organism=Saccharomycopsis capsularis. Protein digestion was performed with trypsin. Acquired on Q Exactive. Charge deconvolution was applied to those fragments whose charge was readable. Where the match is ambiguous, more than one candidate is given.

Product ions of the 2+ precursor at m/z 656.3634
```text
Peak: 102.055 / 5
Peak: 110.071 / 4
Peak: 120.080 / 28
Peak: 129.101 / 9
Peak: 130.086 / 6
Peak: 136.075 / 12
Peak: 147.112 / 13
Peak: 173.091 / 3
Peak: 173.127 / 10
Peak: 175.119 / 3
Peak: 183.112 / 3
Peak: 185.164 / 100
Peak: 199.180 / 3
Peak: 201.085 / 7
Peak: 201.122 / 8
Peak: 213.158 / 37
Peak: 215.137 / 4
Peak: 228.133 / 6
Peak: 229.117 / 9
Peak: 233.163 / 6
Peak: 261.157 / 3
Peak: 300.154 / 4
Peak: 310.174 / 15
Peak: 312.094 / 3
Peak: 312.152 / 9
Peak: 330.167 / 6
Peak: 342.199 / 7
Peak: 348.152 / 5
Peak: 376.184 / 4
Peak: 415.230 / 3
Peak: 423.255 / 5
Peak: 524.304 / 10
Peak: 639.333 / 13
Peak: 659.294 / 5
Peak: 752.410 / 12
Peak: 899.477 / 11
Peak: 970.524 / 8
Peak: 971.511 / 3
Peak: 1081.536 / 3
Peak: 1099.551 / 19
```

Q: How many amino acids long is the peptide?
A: 11 residues long.

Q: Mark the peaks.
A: 147.112: y1 +K, 310.174: y2 +Y, 423.255: y3 +L, 524.304: y4 +T, 639.333: y5 +D, 752.410: y6 +I, 899.477: y7 +F, 129.101: y1-H2O, 130.086: y1-NH3, 199.180: a2, 300.154: internal-IEG, 376.184: internal-FID, 102.055: E immonium, 120.080: F immonium, 136.075: Y immonium

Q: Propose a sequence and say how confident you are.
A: {"IIEGFIDTLYK": "high, 99%"}

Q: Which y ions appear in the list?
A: y1, y2, y3, y4, y5, y6 and y7.

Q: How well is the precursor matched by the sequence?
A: Theoretical m/z 656.3634; mass error 0.0 ppm.

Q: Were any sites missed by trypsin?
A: No site was missed.